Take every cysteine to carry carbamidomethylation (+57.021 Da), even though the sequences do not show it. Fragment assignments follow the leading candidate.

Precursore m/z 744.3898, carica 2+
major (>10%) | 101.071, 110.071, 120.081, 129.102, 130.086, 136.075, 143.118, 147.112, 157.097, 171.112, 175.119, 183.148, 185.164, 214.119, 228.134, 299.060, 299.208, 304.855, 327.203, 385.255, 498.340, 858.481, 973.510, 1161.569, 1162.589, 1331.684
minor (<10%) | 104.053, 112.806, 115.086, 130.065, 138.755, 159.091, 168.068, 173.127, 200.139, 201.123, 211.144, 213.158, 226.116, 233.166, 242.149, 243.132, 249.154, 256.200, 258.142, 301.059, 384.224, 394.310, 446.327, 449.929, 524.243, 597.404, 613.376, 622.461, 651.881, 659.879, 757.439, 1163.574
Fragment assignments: y1 +R (175.119) | y3 +PL (385.255) | y4 +I (498.340) | y5 +V (597.404) | y6 +C (757.439) | y7 +T (858.481) | y8 +D (973.510) | y10 +GM (1161.569) | y12 +GI (1331.684) | b1 +[+43.0058]-L (157.097) | b2 +G (214.119) | b3 +I (327.203) | b4 +G (384.224) | a1 (129.102) | a3 (299.208) | GI-CO internal (143.118) | GI internal (171.112) | IP-CO internal (183.148) | VI-CO internal (185.164) | IP internal (211.144) | VI internal (213.158) | GIG internal (228.134) | imm M (104.053)
Interpretation: [+43.0058]-LGIGMDTCVIPLR
Confidence: 99%
Alternatives: none found
Formula: C63H110N18O19S2
Monoisotopic mass: 1486.7636 Da
Protein: Selenide, water dikinase 1 (SEPHS1, P49903)
Species: Homo sapiens
Observed mass: 1486.765 Da
Order taken from the database: P11-L12

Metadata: Sample origin: Homo sapiens. Experimental condition: material: liver tissue; method: LC-MS/MS, Q Exactive HF. Digestion of the proteins employed trypsin. Fragmentation mode: HCD.